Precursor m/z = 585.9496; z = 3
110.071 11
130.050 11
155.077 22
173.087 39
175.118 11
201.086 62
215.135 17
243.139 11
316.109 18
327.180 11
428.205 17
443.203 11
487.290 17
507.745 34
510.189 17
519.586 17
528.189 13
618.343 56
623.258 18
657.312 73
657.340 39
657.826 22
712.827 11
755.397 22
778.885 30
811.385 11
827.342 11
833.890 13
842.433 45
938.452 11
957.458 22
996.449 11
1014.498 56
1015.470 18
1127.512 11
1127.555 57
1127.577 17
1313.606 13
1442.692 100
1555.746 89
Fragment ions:
ion	m/z
y1	175.118
y5	487.290
y6	618.343
y7	755.397
y8	842.433
y9	957.458
y10	1014.498
y10++	507.745
y11	1127.555
y13	1313.606
y13++	657.312
y14	1442.692
y15	1555.746
b2	201.086
y10-H2O	996.449
y14-H2O++	712.827
y16-H2O++	833.890
imm(H)	110.071
Sequence: AEIEGEIGDSHMGLAAR (99%)
Modifications: none; Chemical formula: C72H118N22O27S; Calculated monoisotopic mass: 1754.8257 Da; Precursor mass error: +0.7 ppm; Matched intensity: 64%; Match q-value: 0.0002; From protein: Protein RecA (recA, P0A7G8); Precursor neutral mass: 1754.827 Da

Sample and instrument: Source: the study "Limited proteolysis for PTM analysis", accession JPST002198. The proteins underwent trypsin digestion. Measured on TripleTOF 5600.